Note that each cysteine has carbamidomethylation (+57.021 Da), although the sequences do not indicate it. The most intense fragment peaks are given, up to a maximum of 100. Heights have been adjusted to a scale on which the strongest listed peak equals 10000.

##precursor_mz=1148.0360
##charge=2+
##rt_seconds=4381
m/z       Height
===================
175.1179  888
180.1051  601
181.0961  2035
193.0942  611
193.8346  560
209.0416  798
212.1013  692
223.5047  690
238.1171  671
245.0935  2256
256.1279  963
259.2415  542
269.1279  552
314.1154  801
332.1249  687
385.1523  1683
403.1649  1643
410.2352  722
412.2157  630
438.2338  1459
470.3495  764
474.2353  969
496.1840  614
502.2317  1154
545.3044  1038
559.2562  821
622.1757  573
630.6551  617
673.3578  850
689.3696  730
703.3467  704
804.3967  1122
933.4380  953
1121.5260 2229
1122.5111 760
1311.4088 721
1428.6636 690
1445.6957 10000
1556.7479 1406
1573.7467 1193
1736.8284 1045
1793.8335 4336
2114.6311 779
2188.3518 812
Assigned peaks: 175.1179 (y1); 545.3044 (y4); 673.3578 (y6); 804.3967 (y7); 933.4380 (y8); 1121.5260 (y10); 1445.6957 (y13); 1573.7467 (y14); 1736.8284 (y15); 1793.8335 (y16); 245.0935 (b2); 332.1249 (b3); 403.1649 (b4); 502.2317 (b5); 559.2562 (b6); 1428.6636 (y13-NH3); 181.0961 (b2-CH4SO); 314.1154 (b3-H2O); 385.1523 (b4-H2O); 438.2338 (b5-CH4SO); 474.2353 (a5); 212.1013 (internal PN); 238.1171 (internal PSA-H2O); 256.1279 (internal PSA); 412.2157 (internal PNLS)
Likeliest peptide: M[Oxidation]PSAVGYQPNLSTEMGALQER
Match confidence: 0.99
Competing matches: none in contention
PTMs: oxidation on M1; Precursor mass error: -4.2 ppm; Intensity explained: 75%; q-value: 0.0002; Taxon: Nitrospira moscoviensis; Stretches of unproven order: M1-P2, P9-L11, S12-T13, G16-A17, L18-E20

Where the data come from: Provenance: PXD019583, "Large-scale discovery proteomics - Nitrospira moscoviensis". Species sampled: Nitrospira moscoviensis. Experimental condition: run type: fraction series; strain: M-1; genome: NZ_CP011801.1; material: cells; medium: NOB mineral salts medium with nitrite; setting: membrane bioreactor, steady state; extract: soluble protein fraction, high pH reversed-phase fractionated; fraction: high pH fraction 5. Digestion: trypsin. Data were collected on Q Exactive.